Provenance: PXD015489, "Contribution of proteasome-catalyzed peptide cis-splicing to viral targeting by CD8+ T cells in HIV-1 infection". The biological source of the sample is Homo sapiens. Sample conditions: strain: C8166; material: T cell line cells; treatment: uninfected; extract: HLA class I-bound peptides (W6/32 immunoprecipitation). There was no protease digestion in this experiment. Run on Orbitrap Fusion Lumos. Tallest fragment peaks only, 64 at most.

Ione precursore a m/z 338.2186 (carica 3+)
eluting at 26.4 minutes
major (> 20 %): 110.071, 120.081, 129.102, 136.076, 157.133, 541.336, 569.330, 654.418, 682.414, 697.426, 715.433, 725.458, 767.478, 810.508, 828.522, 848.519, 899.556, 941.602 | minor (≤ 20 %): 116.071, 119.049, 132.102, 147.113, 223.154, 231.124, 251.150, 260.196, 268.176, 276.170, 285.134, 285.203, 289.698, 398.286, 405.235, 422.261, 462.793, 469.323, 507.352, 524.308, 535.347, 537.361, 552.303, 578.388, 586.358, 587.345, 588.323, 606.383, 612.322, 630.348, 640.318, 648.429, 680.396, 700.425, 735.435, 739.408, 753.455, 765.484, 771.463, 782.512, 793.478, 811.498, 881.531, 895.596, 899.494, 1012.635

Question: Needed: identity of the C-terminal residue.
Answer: Leucine or isoleucine, written L/I.

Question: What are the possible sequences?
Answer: ALKRHFKL
ID confidence: near certain

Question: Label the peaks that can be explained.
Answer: [(110.071, "imm H"), (120.081, "imm F"), (132.102, "y1"), (157.133, "a2"), (260.196, "y2"), (398.286, "int LKR"), (422.261, "int KRH"), (462.793, "y7-NH3^2+"), (469.323, "b4"), (535.347, "int LKRH"), (569.330, "int KRHF"), (578.388, "a5"), (606.383, "b5"), (700.425, "y5"), (725.458, "a6"), (735.435, "b6-H2O"), (753.455, "b6"), (811.498, "y6-NH3"), (828.522, "y6"), (941.602, "y7"), (1012.635, "precursor")]

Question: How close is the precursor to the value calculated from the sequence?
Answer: Error -0.2 ppm vs. calculated m/z 338.2187.

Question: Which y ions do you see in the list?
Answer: y1, y2, y5, y6 and y7.

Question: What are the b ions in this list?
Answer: b4, b5 and b6.